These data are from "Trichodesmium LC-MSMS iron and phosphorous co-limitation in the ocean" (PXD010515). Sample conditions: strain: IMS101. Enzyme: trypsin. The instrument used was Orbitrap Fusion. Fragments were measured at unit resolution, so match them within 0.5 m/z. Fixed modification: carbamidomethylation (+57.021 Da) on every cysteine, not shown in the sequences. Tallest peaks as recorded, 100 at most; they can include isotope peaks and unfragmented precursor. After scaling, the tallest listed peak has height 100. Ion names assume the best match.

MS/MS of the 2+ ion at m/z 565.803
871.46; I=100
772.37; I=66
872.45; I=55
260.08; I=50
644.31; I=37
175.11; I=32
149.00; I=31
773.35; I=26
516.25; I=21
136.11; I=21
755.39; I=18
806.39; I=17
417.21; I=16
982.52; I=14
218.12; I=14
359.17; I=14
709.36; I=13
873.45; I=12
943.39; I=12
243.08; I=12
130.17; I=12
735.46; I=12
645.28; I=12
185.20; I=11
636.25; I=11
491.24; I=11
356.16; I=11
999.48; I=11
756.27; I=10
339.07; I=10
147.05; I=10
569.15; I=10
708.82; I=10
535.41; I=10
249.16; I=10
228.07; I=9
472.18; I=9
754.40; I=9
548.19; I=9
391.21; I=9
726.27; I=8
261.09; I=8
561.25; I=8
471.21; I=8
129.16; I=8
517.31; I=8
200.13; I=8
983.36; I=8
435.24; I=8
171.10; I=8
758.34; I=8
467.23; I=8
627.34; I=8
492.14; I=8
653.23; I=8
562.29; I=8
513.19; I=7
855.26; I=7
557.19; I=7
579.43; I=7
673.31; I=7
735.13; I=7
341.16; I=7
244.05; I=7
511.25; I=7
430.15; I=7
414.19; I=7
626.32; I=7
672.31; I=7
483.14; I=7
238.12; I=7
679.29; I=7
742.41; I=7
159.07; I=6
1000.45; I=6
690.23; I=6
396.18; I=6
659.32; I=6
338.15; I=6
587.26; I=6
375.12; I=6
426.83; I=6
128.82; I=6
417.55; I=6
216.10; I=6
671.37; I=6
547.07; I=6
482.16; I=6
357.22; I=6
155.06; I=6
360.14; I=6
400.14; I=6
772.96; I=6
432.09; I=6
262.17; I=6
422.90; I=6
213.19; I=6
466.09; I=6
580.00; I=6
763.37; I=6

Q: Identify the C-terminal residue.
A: Residue: arginine (R).

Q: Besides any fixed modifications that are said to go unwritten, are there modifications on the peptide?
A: Nope.

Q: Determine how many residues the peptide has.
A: Peptide length = 9 residues.

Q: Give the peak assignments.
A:
  175.11 y1 +R
  417.21 y3 +IE
  516.25 y4 +V
  644.31 y5 +Q
  772.37 y6 +Q
  871.46 y7 +V
  999.48 y8 +Q
  260.08 b2 +MQ
  359.17 b3 +V
  626.32 y5-H2O
  627.34 y5-NH3
  754.40 y6-H2O
  755.39 y6-NH3
  982.52 y8-NH3
  243.08 b2-NH3
  341.16 b3-H2O
  587.26 a5
  517.31 y4 isotope
  645.28 y5 isotope
  756.27 y6-NH3 isotope
  872.45 y7 isotope
  983.36 y8-NH3 isotope
  1000.45 y8 isotope

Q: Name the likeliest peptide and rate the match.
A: MQVQQVIER, very high, 99%

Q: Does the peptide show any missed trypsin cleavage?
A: Zero.

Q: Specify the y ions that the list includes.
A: y1, y3, y4, y5, y6, y7 and y8.